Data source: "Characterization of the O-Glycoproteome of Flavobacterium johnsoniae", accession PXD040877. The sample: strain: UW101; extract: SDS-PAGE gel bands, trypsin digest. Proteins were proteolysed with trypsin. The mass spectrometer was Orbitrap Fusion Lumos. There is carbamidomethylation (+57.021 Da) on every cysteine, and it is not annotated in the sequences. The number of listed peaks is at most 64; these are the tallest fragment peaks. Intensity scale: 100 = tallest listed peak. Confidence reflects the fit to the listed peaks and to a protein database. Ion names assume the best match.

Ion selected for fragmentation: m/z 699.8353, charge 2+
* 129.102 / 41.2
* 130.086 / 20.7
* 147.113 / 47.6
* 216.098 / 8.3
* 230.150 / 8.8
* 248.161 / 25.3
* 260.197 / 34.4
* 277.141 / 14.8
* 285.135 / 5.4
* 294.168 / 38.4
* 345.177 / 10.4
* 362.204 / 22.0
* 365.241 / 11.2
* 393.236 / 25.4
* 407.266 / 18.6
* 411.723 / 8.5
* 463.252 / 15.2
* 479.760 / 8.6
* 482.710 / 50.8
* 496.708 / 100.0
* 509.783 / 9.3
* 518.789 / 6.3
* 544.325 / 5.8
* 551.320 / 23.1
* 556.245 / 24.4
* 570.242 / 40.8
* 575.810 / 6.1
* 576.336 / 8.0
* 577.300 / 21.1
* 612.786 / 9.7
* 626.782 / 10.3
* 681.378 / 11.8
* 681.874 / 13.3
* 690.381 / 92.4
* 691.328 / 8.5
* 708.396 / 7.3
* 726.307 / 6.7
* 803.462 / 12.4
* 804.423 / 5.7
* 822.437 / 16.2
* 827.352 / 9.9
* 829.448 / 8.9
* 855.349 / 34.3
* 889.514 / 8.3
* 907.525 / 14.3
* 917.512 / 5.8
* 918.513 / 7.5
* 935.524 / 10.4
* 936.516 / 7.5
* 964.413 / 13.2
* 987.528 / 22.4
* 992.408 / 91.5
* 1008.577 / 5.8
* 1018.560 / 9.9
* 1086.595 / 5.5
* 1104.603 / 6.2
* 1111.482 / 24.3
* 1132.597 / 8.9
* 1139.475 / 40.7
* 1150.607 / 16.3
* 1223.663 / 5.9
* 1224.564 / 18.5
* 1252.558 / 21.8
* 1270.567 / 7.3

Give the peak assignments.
{"147.113": "y1 +K", "260.197": "y2 +L", "407.266": "y3 +F", "544.325": "y4 +H", "479.760": "y7++ +ERE", "726.307": "b6", "855.349": "b7 +E", "992.408": "b8 +H", "496.708": "b8++", "1139.475": "b9 +F", "570.242": "b9++", "1252.558": "b10 +L", "626.782": "b10++", "129.102": "y1-H2O", "130.086": "y1-NH3", "827.352": "a7", "964.413": "a8", "1111.482": "a9", "1224.564": "a10", "691.328": "p-NH3++"}

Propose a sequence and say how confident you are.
{"[Gln->pyro-Glu]-QAEEEREHFLK": 0.99}

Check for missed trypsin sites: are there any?
1 missed: after R6.

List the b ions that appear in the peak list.
b6, b7, b8, b9 and b10.